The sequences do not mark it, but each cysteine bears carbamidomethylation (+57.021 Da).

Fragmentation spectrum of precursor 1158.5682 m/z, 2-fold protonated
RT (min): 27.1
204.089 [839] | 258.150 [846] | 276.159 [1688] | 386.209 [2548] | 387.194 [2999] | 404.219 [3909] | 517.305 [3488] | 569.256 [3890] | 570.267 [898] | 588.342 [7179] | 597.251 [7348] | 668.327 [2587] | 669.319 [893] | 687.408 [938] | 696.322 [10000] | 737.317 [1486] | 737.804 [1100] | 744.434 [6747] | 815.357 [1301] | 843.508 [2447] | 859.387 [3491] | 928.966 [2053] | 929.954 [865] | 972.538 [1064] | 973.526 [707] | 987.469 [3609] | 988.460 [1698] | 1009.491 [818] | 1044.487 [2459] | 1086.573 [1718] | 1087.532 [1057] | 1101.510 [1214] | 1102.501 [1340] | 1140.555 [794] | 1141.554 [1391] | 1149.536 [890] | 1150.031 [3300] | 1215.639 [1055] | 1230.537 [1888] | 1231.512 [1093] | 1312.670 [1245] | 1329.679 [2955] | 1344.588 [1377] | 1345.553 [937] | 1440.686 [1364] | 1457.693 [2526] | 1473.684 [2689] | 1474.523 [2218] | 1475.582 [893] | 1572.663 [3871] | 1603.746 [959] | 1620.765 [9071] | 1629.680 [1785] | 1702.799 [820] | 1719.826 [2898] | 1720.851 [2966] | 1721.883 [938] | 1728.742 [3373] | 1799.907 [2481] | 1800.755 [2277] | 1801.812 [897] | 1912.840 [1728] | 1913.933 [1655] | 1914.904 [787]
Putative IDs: {"IDCAHVYQNENEVGVAIQEK": 0.99}
Share of listed intensity explained: 62%; Peptide ends: one end was not made by the enzyme; Order not shown by the fragments: I1-D2, C3-A4, E19-K20
Peak labels:
204.089 [839] [n/a] | 258.150 [846] [y2-H2O] | 276.159 [1688] [y2] | 386.209 [2548] [y3-H2O] | 387.194 [2999] [y3-NH3] | 404.219 [3909] [y3] | 517.305 [3488] [y4] | 569.256 [3890] [a5] | 570.267 [898] [n/a] | 588.342 [7179] [y5] | 597.251 [7348] [b5] | 668.327 [2587] [a6] | 669.319 [893] [n/a] | 687.408 [938] [y6] | 696.322 [10000] [b6] | 737.317 [1486] [b12^2] | 737.804 [1100] [n/a] | 744.434 [6747] [y7] | 815.357 [1301] [b14^2] | 843.508 [2447] [y8] | 859.387 [3491] [b7] | 928.966 [2053] [y16^2] | 929.954 [865] [n/a] | 972.538 [1064] [y9] | 973.526 [707] [n/a] | 987.469 [3609] [n/a] | 988.460 [1698] [n/a] | 1009.491 [818] [n/a] | 1044.487 [2459] [y18^2] | 1086.573 [1718] [y10] | 1087.532 [1057] [n/a] | 1101.510 [1214] [b9] | 1102.501 [1340] [n/a] | 1140.555 [794] [n/a] | 1141.554 [1391] [n/a] | 1149.536 [890] [precursor-H2O^2] | 1150.031 [3300] [precursor-NH3^2] | 1215.639 [1055] [y11] | 1230.537 [1888] [b10] | 1231.512 [1093] [n/a] | 1312.670 [1245] [y12-NH3] | 1329.679 [2955] [y12] | 1344.588 [1377] [b11] | 1345.553 [937] [n/a] | 1440.686 [1364] [y13-NH3] | 1457.693 [2526] [n/a] | 1473.684 [2689] [n/a] | 1474.523 [2218] [n/a] | 1475.582 [893] [n/a] | 1572.663 [3871] [b13] | 1603.746 [959] [y14-NH3] | 1620.765 [9071] [n/a] | 1629.680 [1785] [b14] | 1702.799 [820] [n/a] | 1719.826 [2898] [n/a] | 1720.851 [2966] [n/a] | 1721.883 [938] [n/a] | 1728.742 [3373] [n/a] | 1799.907 [2481] [n/a] | 1800.755 [2277] [n/a] | 1801.812 [897] [n/a] | 1912.840 [1728] [n/a] | 1913.933 [1655] [n/a] | 1914.904 [787] [n/a]

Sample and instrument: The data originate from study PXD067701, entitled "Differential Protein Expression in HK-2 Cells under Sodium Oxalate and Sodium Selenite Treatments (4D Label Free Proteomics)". Sample origin: Homo sapiens. Conditions of this sample: strain: HK-2; material: cells. Protein digestion was performed with trypsin. How were the spectra acquired? On Q Exactive, using HCD.